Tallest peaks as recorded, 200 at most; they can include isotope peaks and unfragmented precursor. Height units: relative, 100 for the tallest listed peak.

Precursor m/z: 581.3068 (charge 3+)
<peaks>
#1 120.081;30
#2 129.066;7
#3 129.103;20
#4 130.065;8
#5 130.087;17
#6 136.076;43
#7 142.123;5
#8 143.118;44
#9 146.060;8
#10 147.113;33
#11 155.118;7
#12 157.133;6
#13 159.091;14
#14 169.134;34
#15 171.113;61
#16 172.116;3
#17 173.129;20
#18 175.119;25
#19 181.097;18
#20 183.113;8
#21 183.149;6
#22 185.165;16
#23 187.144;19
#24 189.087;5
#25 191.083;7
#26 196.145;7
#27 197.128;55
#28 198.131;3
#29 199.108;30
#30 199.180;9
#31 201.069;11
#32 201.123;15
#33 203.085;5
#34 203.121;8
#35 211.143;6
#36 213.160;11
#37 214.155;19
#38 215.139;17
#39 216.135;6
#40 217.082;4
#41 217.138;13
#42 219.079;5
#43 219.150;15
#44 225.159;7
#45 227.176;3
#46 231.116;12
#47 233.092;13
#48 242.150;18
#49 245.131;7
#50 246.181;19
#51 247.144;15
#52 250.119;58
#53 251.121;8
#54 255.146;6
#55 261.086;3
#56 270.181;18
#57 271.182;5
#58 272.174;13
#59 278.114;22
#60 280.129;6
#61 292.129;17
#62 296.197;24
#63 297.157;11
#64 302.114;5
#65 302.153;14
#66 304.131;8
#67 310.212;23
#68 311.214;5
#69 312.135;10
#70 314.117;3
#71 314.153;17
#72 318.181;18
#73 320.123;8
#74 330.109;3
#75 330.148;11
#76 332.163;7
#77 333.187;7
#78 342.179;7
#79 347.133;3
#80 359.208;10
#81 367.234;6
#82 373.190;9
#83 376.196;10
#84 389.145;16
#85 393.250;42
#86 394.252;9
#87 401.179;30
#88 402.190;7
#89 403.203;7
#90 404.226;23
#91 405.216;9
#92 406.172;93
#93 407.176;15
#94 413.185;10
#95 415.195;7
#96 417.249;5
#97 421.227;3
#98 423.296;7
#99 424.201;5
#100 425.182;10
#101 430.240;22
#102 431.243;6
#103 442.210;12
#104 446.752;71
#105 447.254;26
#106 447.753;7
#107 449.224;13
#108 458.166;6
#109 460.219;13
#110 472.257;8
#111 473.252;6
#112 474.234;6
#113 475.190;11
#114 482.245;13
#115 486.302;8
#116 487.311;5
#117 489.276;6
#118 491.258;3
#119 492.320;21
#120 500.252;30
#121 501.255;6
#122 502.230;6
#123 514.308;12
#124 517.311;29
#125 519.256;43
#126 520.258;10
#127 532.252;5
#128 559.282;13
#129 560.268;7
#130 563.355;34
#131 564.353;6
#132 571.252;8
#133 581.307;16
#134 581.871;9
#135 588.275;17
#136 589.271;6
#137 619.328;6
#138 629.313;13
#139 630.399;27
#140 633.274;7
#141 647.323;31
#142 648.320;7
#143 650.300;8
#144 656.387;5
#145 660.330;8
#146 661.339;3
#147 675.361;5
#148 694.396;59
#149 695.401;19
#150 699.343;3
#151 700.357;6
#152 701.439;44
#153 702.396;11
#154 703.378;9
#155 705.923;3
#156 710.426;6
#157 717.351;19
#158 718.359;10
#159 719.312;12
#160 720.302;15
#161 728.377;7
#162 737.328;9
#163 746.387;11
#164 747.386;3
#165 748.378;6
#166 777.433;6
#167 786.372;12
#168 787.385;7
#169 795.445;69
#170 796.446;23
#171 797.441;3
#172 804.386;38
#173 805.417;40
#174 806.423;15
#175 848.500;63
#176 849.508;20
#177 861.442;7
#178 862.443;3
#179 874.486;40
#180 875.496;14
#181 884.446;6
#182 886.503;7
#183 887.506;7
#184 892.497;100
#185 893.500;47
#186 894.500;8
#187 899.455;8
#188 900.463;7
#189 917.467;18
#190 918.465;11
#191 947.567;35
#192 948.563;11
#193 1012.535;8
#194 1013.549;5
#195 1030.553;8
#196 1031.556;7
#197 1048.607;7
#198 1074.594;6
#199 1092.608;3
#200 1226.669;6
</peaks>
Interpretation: NYQIMSIPTMAVFVK - very high
PTMs: none; Calculated mass: 1740.8943 Da; Bonds covered: 13 of 14; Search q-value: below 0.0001; Protein's organism: Frankia alni; Neutral mass: 1740.899 Da; Order not shown by the fragments: N1-Y2
Labelled peaks: 120.081: imm. F, 129.103: y1-H2O, 130.087: y1-NH3, 136.076: imm. Y, 143.118: internal AV-CO, 147.113: y1, 171.113: internal AV, 172.116: internal AV iso1, 173.129: internal SI-CO, 181.097: internal PT-H2O, 183.113: internal SI-H2O, 183.149: internal IP-CO, 191.083: internal MS-CO, 197.128: y3(2+), 199.108: internal PT, 201.069: internal MS-H2O, 201.123: internal SI, 203.085: internal MA, 211.143: internal IP, 214.155: internal QI-CO, 217.138: internal IM-CO, 219.079: internal MS, 219.150: internal VF-CO, 242.150: internal QI, 245.131: internal IM, 246.181: y2, 247.144: internal VF, 250.119: a2, 251.121: a2 iso1, 261.086: b2-NH3, 278.114: b2, 292.129: internal YQ, 302.153: internal MAV, 304.131: internal TMA, 312.135: internal PTM-H2O, 314.153: internal IMS-H2O, 318.181: internal AVF, 330.148: internal PTM, 332.163: internal IMS, 373.190: internal QIM, 389.145: b3-NH3, 393.250: y3, 394.252: y3 iso1, 403.203: internal TMAV, 405.216: internal YQI, 406.172: b3, 407.176: b3 iso1, 417.249: internal AVFV, 446.752: y8(2+), 447.254: y8(2+) iso1, 447.753: y8(2+) iso2, 449.224: internal MAVF, 460.219: internal QIMS, 491.258: a4, 492.320: y4, 500.252: internal PTMAV, 501.255: internal PTMAV iso1, 502.230: b4-NH3, 519.256: b4, 520.258: b4 iso1, 563.355: y5, 564.353: y5 iso1, 581.307: precursor(3+), 633.274: b5-NH3, 647.323: internal PTMAVF, 650.300: b5, 694.396: y6, 695.401: y6 iso1, 719.312: b6-H2O, 720.302: b6-NH3, 737.328: b6, 777.433: y7-H2O, 795.445: y7, 796.446: y7 iso1, 874.486: y8-H2O, 875.496: y8-H2O iso1, 892.497: y8, 893.500: y8 iso1, 894.500: y8 iso2, 1074.594: y10-H2O, 1092.608: y10

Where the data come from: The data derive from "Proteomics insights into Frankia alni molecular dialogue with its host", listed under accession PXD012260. Origin (species): Frankia alni ACN14a. Sample details: strain: ACN14a. Peptides were produced with trypsin as the protease. MS/MS acquired on Q Exactive.